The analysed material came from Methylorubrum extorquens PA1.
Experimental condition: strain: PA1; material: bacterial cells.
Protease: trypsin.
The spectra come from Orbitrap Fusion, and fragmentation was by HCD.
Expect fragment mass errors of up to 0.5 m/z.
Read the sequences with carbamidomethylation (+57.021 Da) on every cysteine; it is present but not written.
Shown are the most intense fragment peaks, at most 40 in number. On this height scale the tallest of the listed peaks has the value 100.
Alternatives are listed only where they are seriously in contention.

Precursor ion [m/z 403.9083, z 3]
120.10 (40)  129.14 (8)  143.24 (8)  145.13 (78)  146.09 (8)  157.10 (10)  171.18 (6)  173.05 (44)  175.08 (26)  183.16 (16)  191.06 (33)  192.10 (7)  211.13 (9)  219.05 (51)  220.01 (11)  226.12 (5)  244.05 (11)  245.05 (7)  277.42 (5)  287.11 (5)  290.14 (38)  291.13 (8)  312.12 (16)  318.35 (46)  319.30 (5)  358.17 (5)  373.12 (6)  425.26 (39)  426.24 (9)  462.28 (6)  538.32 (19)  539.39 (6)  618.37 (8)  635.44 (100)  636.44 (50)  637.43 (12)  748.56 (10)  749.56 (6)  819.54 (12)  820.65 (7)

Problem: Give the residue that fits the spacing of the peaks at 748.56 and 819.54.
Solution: The interval measures 70.98 and matches alanine (A), residue mass 71.04.

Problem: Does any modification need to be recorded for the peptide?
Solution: None to report.

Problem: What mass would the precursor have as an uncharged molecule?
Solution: 1208.703 Da [(m/z − 1.00728) × 3].

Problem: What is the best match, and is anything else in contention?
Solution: TAAFALPILHR, secure, 99%

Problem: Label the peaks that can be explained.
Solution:
- 175.08: y1
- 312.12: y2
- 425.26: y3
- 538.32: y4
- 635.44: y5
- 318.35: y5++
- 748.56: y6
- 819.54: y7
- 173.05: b2
- 244.05: b3
- 462.28: b5
- 157.10: y1-H2O
- 618.37: y5-NH3
- 226.12: b3-H2O
- 373.12: b4-H2O
- 145.13: a2
- 120.10: immonium F
- 426.24: y3 M+1
- 539.39: y4 M+1
- 636.44: y5 M+1
- 749.56: y6 M+1
- 820.65: y7 M+1

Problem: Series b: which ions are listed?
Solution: b2, b3 and b5.

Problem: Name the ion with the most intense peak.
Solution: That's y5 at m/z 635.44, in other words the last 5 residues (PILHR), charge 1+.

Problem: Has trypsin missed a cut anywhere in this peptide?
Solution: Missed cleavages: none.

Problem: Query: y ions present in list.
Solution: y1, y2, y3, y4, y5, y6 and y7.